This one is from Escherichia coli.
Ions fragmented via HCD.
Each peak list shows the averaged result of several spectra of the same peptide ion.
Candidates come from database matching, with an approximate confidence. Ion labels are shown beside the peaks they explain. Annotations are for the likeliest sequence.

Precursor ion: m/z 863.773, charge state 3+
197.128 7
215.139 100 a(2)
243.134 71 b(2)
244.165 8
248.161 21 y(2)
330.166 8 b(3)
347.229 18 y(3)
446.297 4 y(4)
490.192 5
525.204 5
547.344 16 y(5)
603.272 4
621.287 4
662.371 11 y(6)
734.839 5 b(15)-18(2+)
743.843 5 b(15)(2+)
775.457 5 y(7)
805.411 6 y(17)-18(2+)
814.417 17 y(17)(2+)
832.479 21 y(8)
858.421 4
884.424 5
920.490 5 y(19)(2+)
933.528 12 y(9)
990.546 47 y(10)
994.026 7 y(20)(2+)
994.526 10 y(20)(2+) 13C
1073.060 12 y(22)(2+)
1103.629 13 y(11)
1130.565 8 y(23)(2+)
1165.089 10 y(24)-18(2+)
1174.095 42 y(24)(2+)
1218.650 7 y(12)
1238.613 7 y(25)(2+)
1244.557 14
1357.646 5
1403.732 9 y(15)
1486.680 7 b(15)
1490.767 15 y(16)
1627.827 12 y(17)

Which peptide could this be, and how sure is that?
LESDGTFIVHSGGADIGTGLDTVVTK - confident, 99%

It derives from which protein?
Probable hypoxanthine oxidase XdhD (xdhD, Q46814), residues 671 to 696.

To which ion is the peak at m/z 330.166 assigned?
mz=330.166; ion=b(3); description=the first 3 residues (LES), charge 1+

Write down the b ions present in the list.
b2, b3 and b15.